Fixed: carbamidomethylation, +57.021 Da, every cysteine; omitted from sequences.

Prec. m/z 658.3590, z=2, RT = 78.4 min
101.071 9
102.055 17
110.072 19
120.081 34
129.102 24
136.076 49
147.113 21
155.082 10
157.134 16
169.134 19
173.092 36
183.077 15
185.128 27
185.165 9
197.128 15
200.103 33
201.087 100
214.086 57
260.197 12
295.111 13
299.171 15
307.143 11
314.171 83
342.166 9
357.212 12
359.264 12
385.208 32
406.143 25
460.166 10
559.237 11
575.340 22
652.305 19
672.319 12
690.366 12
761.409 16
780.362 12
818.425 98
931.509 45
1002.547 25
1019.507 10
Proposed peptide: AELALGADSEVLK
Reliability: 99%
Mods: none
Elemental formula: C57H98N14O21
Mass error: +0.3 ppm
Matched intensity: 61%
Cleavage: one end was not made by the enzyme
Residues the ladder does not order: A1-E2, S9-E10
Annotated peaks: {"immonium E": 102.055, "y(1)-H2O": 129.102, "y(1)": 147.113, "LA-CO internal": 157.134, "a(2)": 173.092, "b(2)-H2O": 183.077, "LA internal": 185.128, "b(2)": 201.087, "y(2)": 260.197, "b(3)": 314.171, "a(4)": 357.212, "y(3)": 359.264, "b(4)": 385.208, "y(5)": 575.340, "y(6)": 690.366, "y(7)": 761.409, "y(8)": 818.425, "y(9)": 931.509, "y(10)": 1002.547}

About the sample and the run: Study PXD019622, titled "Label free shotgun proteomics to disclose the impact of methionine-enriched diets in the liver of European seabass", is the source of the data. Organism(s): Dicentrarchus labrax. Experimental condition: material: liver; time: 85 days of feeding. The peptides come from proteins digested with trypsin. The mass spectrometer used for acquisition was Q Exactive.